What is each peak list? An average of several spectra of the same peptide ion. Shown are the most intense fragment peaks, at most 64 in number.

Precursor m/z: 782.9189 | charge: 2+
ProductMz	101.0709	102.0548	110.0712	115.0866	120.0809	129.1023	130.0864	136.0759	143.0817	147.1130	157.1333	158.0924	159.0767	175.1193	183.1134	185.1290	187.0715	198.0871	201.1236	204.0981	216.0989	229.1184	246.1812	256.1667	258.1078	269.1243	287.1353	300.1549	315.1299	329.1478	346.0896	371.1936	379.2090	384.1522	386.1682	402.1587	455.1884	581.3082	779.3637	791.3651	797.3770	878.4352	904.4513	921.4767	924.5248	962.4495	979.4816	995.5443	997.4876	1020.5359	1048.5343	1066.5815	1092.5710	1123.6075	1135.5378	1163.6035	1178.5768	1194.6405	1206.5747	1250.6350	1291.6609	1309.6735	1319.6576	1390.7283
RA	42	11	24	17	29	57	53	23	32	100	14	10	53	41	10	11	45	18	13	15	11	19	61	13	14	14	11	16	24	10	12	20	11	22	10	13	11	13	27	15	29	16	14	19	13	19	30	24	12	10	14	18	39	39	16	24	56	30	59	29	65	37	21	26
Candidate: AAIDAGAAGAISGSAIVK plus a sodium ion in place of a proton (+21.982 Da), site not determined 99%
Peak assignments: 115.0866 (a2), 129.1023 (y1-H2O), 130.0864 (y1-NH3), 143.0817 (b2), 147.1130 (y1), 198.0871 (internal GSA-H2O), 216.0989 (internal GSA), 246.1812 (y2), 256.1667 (b3), 791.3651 (b10), 904.4513 (b11), 1135.5378 (b14), 1178.5768 (a15), 1206.5747 (b15), 1291.6609 (y15-H2O), 1309.6735 (y15), 1319.6576 (b16)

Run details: Biological source: Escherichia coli. Note that fragmentation was by HCD.